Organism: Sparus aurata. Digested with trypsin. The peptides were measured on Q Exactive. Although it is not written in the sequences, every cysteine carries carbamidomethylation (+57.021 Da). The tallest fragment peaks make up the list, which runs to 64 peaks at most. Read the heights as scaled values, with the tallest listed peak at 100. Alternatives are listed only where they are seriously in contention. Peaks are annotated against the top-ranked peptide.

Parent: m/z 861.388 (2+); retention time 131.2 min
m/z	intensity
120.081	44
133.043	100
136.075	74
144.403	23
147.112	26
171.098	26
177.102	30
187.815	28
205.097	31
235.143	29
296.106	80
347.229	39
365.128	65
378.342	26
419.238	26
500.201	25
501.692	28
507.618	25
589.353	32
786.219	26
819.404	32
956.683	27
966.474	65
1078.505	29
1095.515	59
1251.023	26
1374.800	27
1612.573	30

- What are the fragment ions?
  y1 +K 147.11
y3 +SL 347.23
y5 +LE 589.35
y7 +DD 819.40
y8 +F 966.47
y9 +E 1095.52
b2 +GF 205.10
b3 +C 365.13
a2 177.10
Imm-F 120.08
Imm-C(cam) 133.04
Imm-Y 136.08

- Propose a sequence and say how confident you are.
  GFCYVEFDDLESLK - almost certain, 99%